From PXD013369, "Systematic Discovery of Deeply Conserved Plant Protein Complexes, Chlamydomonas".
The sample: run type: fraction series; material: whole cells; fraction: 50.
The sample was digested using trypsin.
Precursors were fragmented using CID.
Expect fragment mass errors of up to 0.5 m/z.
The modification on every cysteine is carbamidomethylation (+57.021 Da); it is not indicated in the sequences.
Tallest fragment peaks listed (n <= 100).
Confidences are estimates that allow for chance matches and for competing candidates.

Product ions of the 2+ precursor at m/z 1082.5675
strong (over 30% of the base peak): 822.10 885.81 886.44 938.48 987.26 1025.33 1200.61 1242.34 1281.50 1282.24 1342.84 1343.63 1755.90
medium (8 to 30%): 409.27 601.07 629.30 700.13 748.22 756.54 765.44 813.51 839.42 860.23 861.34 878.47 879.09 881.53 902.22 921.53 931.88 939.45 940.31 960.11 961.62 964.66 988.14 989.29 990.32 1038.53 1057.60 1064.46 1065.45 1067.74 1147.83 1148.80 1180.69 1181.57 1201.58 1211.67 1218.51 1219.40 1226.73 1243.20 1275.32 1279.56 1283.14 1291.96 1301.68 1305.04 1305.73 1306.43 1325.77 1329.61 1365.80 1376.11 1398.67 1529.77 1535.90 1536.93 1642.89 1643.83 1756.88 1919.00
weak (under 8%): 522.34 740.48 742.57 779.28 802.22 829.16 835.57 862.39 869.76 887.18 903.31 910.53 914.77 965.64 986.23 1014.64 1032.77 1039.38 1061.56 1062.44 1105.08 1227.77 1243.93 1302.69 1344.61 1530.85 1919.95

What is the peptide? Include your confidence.
DRNNEPIVFDESLLIYVK (99%)

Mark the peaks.
- 409.27: y3
- 522.34: y4
- 629.30: b5
- 765.44: b13²⁺
- 822.10: b14²⁺
- 835.57: y7
- 839.42: b7
- 878.47: b15²⁺
- 910.53: a8
- 921.53: b8-NH3
- 938.48: b8
- 939.45: b8 isotope
- 960.11: b16²⁺
- 964.66: y8
- 965.64: y8 isotope
- 1025.33: y17²⁺
- 1057.60: a9
- 1061.56: y9-H2O
- 1200.61: b10
- 1201.58: b10 isotope
- 1226.73: y10
- 1227.77: y10 isotope
- 1301.68: a11
- 1325.77: y11
- 1329.61: b11
- 1398.67: b12-H2O
- 1529.77: b13
- 1530.85: b13 isotope
- 1535.90: y13
- 1536.93: y13 isotope
- 1642.89: b14
- 1643.83: b14 isotope
- 1755.90: b15
- 1756.88: b15 isotope
- 1919.00: b16
- 1919.95: b16 isotope

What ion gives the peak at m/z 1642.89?
At m/z 1642.89: b14, corresponding to the first 14 residues (DRNNEPIVFDESLL), charge 1+.